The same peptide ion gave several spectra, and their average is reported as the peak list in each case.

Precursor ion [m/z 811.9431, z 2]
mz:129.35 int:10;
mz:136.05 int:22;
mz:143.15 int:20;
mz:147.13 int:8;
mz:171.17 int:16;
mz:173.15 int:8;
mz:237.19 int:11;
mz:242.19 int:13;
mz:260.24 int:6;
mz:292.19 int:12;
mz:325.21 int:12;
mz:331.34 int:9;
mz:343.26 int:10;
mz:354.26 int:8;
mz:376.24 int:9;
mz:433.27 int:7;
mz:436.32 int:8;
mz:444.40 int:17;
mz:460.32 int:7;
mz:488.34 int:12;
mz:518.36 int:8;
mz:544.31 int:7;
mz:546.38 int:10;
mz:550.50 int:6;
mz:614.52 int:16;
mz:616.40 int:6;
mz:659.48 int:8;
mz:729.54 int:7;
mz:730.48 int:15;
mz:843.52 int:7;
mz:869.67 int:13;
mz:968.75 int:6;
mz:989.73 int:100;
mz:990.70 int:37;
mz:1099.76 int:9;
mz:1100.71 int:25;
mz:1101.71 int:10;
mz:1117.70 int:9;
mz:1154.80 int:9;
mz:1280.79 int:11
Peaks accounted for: y1 (147.13) | y2 (260.24) | y3 (331.34) | y4 (444.40) | y6 (614.52) | y7 (729.54) | y9 (989.73) | y10 (1117.70) | y11 (1280.79) | b2 (171.17) | b3 (242.19) | b4 (343.26) | y10-18 (1099.76) | y10-17 (1100.71) | y10-18^2+ (550.50) | b4-18 (325.21) | b5-18 (488.34) | b6-18 (616.40) | a2 (143.15) | imm Y (136.05) | y9 isotope (990.70) | y10-17 isotope (1101.71)
Interpretation: GLATYQPYDGILALK (confidence 99%)
Elemental formula: C76H119N17O22
Theoretical neutral mass: 1621.8716 Da
Bond coverage: 11 of 14
Order not shown by the fragments: G1-L2, P7-Y8, G10-I11

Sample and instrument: The material is from Zea mays. MS2 fragmentation method: HCD. Fragment m/z values are accurate only to about 0.5.